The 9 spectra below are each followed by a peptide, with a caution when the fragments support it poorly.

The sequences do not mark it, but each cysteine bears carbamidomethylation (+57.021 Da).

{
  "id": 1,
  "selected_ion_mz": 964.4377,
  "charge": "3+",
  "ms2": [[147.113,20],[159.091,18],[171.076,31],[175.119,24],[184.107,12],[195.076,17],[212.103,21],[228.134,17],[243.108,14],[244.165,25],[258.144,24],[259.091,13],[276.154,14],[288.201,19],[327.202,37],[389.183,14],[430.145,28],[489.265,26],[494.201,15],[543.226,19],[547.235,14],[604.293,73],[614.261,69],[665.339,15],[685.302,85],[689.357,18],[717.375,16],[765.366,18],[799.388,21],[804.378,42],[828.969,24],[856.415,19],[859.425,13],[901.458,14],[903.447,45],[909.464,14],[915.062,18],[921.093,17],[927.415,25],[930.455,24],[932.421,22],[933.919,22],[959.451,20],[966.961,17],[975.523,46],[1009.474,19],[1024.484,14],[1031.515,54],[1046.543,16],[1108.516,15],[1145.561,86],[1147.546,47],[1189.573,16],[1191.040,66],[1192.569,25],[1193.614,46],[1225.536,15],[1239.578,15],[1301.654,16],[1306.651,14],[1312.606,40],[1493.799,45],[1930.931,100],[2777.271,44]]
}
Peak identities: 147.113 is y(1), 159.091 is immonium W, 184.107 is a(2), 195.076 is b(2)-NH3, 212.103 is b(2), 258.144 is y(2)-H2O, 276.154 is y(2), 389.183 is internal TMK(+27.99), 489.265 is y(4), 494.201 is b(5)-NH3, 604.293 is y(5), 717.375 is y(6), 903.447 is y(7), 1031.515 is y(8), 1145.561 is y(9), 1191.040 is y(19)^2+, 1301.654 is y(10), 2777.271 is y(23)
Sequence: NPGNQAAYEHFETMK(+27.99)NQWIDNVEK
Match probability: 0.90
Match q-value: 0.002; Protein match: Vinculin (VCL, P18206)

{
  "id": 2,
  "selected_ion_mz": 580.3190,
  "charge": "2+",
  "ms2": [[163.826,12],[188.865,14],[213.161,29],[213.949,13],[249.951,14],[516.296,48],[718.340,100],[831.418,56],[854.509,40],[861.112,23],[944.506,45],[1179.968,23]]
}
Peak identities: 718.340 is y(5), 831.418 is y(6), 944.506 is y(7)
Sequence: KSLLEEK(+27.99)ER
Match probability: 0.40
Also possible: none of these - 0.60

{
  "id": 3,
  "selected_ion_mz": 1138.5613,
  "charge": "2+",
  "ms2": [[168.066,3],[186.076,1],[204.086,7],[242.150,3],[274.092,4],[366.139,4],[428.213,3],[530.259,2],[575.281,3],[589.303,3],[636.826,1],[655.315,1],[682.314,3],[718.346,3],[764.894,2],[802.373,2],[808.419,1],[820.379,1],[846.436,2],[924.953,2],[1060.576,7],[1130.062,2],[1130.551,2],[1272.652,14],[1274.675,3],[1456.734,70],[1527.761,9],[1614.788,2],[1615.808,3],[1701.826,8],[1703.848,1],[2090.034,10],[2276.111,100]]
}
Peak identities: 242.150 is internal LQ, 428.213 is b(4), 575.281 is b(5), 589.303 is y(5), 636.826 is y(11)^2+, 718.346 is y(6), 802.373 is b(8)-H2O, 820.379 is b(8), 846.436 is y(7), 924.953 is y(17)^2+, 1060.576 is y(9), 1130.062 is parent-NH3^2+, 1272.652 is y(11), 1456.734 is y(13), 1527.761 is y(14), 1614.788 is y(15), 1701.826 is y(16), 2090.034 is y(19), 2276.111 is parent
Sequence: ADLQFSSAP(+15.99)APDTLKESQAQR
Match probability: 0.75
Also possible: none of these - 0.25

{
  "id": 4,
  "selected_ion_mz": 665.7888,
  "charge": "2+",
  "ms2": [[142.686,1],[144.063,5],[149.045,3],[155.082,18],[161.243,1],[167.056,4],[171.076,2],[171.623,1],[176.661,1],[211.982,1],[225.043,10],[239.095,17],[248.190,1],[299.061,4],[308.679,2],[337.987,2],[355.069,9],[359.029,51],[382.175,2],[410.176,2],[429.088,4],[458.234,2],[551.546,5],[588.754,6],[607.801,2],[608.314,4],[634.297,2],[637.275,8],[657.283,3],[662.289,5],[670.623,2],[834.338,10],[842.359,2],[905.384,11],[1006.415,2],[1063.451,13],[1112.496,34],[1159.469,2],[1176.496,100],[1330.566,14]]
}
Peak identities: 155.082 is b(2), 171.076 is internal P(+15.99)G, 458.234 is y(4), 588.754 is y(12)^2+, 637.275 is y(13)^2+, 657.283 is parent-NH3^2+, 662.289 is y(6), 834.338 is y(8), 905.384 is y(9), 1006.415 is y(10), 1063.451 is y(11), 1112.496 is y(12)-CH4SO, 1159.469 is y(12)-NH3, 1176.496 is y(12), 1330.566 is parent
Sequence: GPP(+15.99)GTAGDM(+15.99)GP(+15.99)P(+15.99)GR
Match probability: 0.75
Also possible: none of these - 0.25

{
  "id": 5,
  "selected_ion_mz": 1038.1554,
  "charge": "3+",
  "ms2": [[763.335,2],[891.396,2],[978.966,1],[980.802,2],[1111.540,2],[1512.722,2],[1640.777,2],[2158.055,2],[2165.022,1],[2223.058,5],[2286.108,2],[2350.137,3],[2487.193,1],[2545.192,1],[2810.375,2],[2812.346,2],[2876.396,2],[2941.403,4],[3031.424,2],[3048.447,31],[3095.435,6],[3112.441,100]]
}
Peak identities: none
Sequence: no reliable match

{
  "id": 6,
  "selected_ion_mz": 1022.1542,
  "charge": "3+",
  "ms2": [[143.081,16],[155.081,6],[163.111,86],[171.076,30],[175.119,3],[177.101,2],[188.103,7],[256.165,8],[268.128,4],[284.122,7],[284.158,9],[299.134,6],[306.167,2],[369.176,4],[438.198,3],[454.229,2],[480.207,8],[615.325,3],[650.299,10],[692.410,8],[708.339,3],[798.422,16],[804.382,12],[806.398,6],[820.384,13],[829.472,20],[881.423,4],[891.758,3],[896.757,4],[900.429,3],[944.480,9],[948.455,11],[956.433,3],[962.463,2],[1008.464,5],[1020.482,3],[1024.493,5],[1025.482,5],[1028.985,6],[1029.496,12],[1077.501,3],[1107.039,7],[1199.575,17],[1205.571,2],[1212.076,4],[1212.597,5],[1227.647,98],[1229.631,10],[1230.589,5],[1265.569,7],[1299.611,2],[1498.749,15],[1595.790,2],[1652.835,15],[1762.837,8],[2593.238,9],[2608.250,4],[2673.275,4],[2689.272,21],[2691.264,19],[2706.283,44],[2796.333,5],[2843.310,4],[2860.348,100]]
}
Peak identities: 143.081 is internal P(+15.99)G-CO, 155.081 is internal GP, 171.076 is internal P(+15.99)G, 175.119 is y(1), 177.101 is a(2), 268.128 is internal P(+15.99)GP, 284.158 is internal GLP(+15.99), 369.176 is internal PP(+15.99)GT, 692.410 is y(6), 798.422 is y(15)^2+, 829.472 is y(7), 900.429 is y(17)^2+, 944.480 is y(8), 1008.464 is b(11), 1020.482 is y(20)-NH3^2+, 1028.985 is y(20)^2+, 1029.496 is y(20)^2+ iso1, 1227.647 is y(11), 1265.569 is b(14), 1498.749 is y(14), 1595.790 is y(15), 1652.835 is y(16), 2593.238 is y(26), 2673.275 is y(27)-NH3, 2796.333 is y(29)-CH4SO, 2843.310 is y(29)-NH3, 2860.348 is y(29)
Sequence: GFP(+15.99)GPPGPDGLP(+15.99)GSM(+15.99)GPP(+15.99)GTPSVDHGFLVTR
Match probability: 0.25
Also possible: GFPGPP(+15.99)GPDGLP(+15.99)GSM(+15.99)GPP(+15.99)GTPSVDHGFLVTR - 0.10; none of these - 0.65
The peaks do not settle the modification site.

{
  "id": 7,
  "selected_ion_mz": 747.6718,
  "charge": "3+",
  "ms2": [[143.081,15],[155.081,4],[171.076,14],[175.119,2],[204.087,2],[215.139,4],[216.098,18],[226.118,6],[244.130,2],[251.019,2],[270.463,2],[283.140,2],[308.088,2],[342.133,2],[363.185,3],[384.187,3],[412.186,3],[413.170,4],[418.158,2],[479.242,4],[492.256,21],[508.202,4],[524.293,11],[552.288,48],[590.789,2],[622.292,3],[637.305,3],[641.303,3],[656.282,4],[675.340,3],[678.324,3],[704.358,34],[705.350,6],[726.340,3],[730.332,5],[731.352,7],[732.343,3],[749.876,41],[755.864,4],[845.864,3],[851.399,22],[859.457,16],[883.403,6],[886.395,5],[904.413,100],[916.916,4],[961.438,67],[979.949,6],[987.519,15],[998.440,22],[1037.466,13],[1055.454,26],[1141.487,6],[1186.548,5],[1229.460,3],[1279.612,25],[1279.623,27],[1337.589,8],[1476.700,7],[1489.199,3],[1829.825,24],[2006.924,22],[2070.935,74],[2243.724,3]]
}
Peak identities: 143.081 is internal P(+15.99)G-CO, 155.081 is internal GP, 171.076 is internal P(+15.99)G, 175.119 is y(1), 226.118 is internal PQ, 283.140 is internal GPQ, 492.256 is y(4), 524.293 is a(6), 552.288 is b(6), 622.292 is y(12)^2+, 678.324 is y(6), 726.340 is parent-CH4SO^3+, 851.399 is b(9), 904.413 is y(8), 961.438 is y(9), 998.440 is b(10), 1055.454 is b(11), 1186.548 is y(11), 1337.589 is b(14)
Sequence: RGPP(+15.99)GAP(+15.99)GEM(+15.99)GPQGP(+15.99)P(+15.99)GEP(+15.99)GFR
Match probability: 0.35
Also possible: none of these - 0.65

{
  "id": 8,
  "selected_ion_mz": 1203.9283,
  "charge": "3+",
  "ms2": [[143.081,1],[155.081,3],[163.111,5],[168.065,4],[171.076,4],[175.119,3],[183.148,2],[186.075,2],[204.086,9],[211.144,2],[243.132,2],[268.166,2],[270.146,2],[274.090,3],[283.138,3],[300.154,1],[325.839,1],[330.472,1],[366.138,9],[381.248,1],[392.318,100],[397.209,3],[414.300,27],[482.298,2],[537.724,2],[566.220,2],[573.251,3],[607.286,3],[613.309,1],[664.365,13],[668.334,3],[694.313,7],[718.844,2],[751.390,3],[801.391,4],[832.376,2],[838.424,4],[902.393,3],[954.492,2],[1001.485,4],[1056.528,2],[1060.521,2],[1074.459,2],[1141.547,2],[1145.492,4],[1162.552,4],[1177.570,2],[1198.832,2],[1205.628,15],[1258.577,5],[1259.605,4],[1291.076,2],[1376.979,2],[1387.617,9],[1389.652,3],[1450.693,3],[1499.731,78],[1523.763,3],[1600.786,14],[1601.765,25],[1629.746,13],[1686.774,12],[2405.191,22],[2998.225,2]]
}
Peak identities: none
Sequence: unassigned

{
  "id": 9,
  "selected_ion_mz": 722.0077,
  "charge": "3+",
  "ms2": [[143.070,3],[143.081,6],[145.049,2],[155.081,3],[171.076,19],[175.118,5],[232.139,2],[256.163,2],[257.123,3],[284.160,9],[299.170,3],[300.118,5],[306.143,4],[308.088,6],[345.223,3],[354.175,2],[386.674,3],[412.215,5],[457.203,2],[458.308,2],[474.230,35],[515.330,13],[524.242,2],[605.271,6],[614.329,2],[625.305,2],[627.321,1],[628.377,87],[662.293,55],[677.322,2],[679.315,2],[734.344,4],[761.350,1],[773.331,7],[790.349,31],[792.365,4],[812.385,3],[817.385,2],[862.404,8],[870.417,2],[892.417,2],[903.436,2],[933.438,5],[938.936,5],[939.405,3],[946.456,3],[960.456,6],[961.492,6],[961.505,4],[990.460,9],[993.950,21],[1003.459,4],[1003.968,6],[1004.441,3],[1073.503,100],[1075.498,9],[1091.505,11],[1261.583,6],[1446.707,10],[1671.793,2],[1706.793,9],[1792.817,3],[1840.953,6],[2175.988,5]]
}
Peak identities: 143.081 is internal AA, 155.081 is internal GP, 171.076 is internal P(+15.99)G, 175.118 is y(1), 257.123 is b(4), 284.160 is internal P(+15.99)GL, 299.170 is internal GLQ, 300.118 is internal P(+15.99)GE, 354.175 is b(5), 386.674 is y(7)-H2O^2+, 412.215 is internal P(+15.99)GLQ, 457.203 is y(4)-NH3, 474.230 is y(4), 524.242 is b(7), 605.271 is y(5), 662.293 is y(6), 679.315 is y(22)^3+, 734.344 is b(9), 773.331 is y(7)-NH3, 790.349 is y(7), 862.404 is b(11), 903.436 is y(8), 933.438 is b(12), 960.456 is y(9), 990.460 is b(13), 1073.503 is y(10), 1091.505 is b(14), 1261.583 is b(16), 1792.817 is y(19)-H2O
Sequence: GAAGPP(+15.99)GPP(+15.99)GAAGTP(+15.99)GLQGMP(+15.99)GER
Match probability: 0.70
Also possible: none of these - 0.30

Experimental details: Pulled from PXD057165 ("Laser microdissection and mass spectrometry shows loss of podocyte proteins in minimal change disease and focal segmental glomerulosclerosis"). Sample: Homo sapiens. Proteolysis was carried out with trypsin. Note that the instrument was Q Exactive.